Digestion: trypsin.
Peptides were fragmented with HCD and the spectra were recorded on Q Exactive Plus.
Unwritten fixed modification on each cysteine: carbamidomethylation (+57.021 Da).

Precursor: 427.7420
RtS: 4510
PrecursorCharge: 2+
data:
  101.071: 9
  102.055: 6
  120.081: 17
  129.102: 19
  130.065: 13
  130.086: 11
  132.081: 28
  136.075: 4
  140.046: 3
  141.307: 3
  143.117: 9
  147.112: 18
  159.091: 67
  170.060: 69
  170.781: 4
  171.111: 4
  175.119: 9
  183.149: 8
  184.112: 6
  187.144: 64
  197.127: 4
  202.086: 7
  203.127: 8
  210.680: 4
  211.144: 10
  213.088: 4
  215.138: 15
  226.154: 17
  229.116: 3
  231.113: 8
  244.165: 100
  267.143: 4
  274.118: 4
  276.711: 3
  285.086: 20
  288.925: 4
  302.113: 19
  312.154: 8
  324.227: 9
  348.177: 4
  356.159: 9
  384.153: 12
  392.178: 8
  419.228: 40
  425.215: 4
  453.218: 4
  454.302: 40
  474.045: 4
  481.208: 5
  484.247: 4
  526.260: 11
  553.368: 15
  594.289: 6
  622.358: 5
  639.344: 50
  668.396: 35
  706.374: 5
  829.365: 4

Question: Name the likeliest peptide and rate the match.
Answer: WDVPLPK
Probability: 99%
Other possibilities: -

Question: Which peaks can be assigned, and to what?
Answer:
ion	m/z
y1-H2O	129.102
y1-NH3	130.086
y1	147.112
imm. W	159.091
y2-H2O	226.154
y2	244.165
a2	274.118
b2	302.113
internal DVP	312.154
precursor-NH3 2+	419.228
y4	454.302
y5	553.368
y6	668.396

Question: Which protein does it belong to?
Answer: Ribosome biogenesis protein NSA2 homolog (AXG93_2278s1370, A0A176WG08), residues 117 to 123.

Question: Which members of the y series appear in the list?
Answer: y1, y2, y4, y5 and y6.

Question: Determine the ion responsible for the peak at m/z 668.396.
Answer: What appears at m/z 668.396 is y6, namely the last 6 residues (DVPLPK), charge 1+.

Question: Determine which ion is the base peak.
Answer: The annotation at m/z 244.165 is y2, which stands for the last 2 residues (PK), charge 1+.